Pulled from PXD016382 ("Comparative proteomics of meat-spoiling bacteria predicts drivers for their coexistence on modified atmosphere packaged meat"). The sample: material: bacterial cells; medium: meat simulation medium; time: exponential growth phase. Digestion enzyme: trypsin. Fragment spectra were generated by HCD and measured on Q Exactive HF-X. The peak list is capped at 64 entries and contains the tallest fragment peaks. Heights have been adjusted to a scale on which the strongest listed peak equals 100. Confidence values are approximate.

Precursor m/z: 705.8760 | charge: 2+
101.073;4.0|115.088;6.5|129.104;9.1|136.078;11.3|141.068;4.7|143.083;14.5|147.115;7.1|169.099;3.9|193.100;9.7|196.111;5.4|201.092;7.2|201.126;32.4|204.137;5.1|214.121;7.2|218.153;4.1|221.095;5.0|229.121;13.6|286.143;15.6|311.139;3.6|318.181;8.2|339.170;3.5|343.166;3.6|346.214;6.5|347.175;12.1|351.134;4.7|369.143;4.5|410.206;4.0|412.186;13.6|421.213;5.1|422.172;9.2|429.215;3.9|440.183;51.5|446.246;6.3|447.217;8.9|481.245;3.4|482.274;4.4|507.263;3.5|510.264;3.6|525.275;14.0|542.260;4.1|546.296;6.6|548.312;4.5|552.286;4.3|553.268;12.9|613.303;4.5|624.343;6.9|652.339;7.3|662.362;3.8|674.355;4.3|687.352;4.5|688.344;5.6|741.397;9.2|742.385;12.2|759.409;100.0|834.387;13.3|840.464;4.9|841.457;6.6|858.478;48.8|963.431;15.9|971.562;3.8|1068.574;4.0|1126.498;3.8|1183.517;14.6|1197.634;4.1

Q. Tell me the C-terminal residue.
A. Lysine (K)

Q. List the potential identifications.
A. AAAEN(-nh3)IVPNTTGAAK, fairly confident

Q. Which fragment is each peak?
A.
759.409,y8
440.183,b5
858.478,y9
201.126,y2-NH3
143.083,b2
525.275,a6
412.186,a5
553.268,b6
742.385,y8-NH3
741.397,y8-H2O
422.172,b5-H2O
129.104,y1-H2O
652.339,b7
214.121,b3
147.115,y1
624.343,a7
841.457,y9-NH3
346.214,y4
115.088,a2
196.111,b3-H2O
840.464,y9-H2O
369.143,internal AAEN(-nh3)
548.312,y6
218.153,y2
542.260,internal PNTTGA
1197.634,y12
1068.574,y11
971.562,y10
662.362,y7
343.166,b4

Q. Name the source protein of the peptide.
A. Glyceraldehyde-3-phosphate dehydrogenase (gap, A0A2R7ZY66, Carnobacterium divergens), residues 201 to 215 (other genes whose proteins hold it: 1).

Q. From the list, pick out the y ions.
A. y1, y2, y4, y6, y7, y8, y9, y10, y11 and y12.